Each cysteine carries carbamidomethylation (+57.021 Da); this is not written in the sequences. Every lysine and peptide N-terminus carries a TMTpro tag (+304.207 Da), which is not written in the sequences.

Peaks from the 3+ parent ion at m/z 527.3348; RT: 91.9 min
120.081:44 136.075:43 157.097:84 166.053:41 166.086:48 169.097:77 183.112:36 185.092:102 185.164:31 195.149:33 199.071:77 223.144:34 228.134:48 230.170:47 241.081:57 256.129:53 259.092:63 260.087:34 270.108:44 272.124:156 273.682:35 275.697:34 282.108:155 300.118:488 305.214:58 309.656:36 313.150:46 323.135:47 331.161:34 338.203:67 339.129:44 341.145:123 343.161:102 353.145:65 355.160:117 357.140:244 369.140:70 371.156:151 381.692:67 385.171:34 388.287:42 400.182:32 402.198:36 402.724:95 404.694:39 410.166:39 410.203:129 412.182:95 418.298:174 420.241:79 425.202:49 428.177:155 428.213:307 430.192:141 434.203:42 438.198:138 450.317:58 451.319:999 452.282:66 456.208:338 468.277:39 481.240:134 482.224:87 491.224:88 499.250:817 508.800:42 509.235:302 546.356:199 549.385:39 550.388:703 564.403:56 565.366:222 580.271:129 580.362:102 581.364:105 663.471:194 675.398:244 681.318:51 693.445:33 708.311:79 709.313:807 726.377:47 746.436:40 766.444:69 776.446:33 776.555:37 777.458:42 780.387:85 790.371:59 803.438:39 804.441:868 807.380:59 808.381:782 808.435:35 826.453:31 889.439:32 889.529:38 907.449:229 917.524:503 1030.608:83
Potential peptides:
#1 LQEELLVK - very strong, 99%
Modifications: only the fixed ones
Calculated monoisotopic mass: 1578.9842 Da
Precursor error: -1.0 ppm
Explained intensity: 30%
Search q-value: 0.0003
From protein: A-kinase anchor protein 9 (AKAP9, Q99996)
Residues: 2715-2722
Protein's organism: Homo sapiens
Observed mass: 1578.983 Da
Marked peaks: {"275.697": "y2^2", "305.214": "intact tag", "418.298": "b1", "451.319": "y1", "546.356": "b2", "550.388": "y2", "663.471": "y3", "675.398": "b3", "776.446": "a4", "776.555": "y4", "804.441": "b4", "889.529": "a5", "917.524": "b5", "1030.608": "b6"}

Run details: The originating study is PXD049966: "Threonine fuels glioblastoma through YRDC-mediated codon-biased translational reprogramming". Sample source (organism): Homo sapiens. The study asks how threonine and the tRNA t6A-modifying enzyme YRDC support elevated translation in glioblastoma stem cells. Proteomes of patient-derived glioblastoma stem cells grown in control or threonine-altered medium were compared using multiplexed TMTpro labelling. The sample: strain: GSC456; material: glioblastoma stem cells; health: glioblastoma; fraction: 04. The proteins were cleaved with trypsin. Instrument = Orbitrap Fusion Lumos; fragmentation = HCD.